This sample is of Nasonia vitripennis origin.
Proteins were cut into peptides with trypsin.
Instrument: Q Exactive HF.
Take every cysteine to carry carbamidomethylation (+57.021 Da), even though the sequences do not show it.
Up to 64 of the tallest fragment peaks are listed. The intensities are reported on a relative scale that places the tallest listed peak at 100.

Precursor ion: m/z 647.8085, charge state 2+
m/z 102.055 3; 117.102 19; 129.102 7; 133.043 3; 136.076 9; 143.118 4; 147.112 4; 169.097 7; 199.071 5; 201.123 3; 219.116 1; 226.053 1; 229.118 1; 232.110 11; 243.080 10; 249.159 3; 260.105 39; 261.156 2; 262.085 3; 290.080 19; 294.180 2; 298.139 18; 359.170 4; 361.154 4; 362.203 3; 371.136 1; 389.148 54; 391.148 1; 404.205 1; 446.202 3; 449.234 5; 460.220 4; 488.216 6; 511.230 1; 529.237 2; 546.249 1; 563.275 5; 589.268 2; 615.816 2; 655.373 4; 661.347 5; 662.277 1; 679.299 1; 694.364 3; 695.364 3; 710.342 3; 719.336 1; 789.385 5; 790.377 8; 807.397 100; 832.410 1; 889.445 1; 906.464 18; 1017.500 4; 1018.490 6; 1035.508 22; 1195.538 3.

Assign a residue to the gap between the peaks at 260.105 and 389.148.
With a residue mass of 129.043, glutamate (E) matches the gap of 129.043.

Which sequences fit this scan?
1. VCEVPFNSTNK: 0.99

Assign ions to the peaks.
102.06 -> imm. E, 129.10 -> y1-H2O, 133.04 -> imm. C(cam), 147.11 -> y1, 201.12 -> int EV-CO, 229.12 -> int EV, 232.11 -> a2, 260.11 -> b2, 261.16 -> y2, 262.09 -> int CE-CO, 290.08 -> int CE, 359.17 -> int PFN, 361.15 -> a3, 362.20 -> y3, 371.14 -> b3-H2O, 389.15 -> b3, 404.21 -> y7(2+), 446.20 -> int PFNS, 449.23 -> y4, 460.22 -> a4, 488.22 -> b4, 546.25 -> y5-NH3, 563.28 -> y5, 589.27 -> y10-H2O(2+), 710.34 -> y6, 789.39 -> y7-H2O, 790.38 -> y7-NH3, 807.40 -> y7, 889.45 -> y8-NH3, 906.46 -> y8, 1017.50 -> y9-H2O, 1018.49 -> y9-NH3, 1035.51 -> y9, 1195.54 -> y10

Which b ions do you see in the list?
b2, b3 and b4.

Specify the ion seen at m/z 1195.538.
It is y10 at m/z 1195.538: the last 10 residues (CEVPFNSTNK), charge 1+.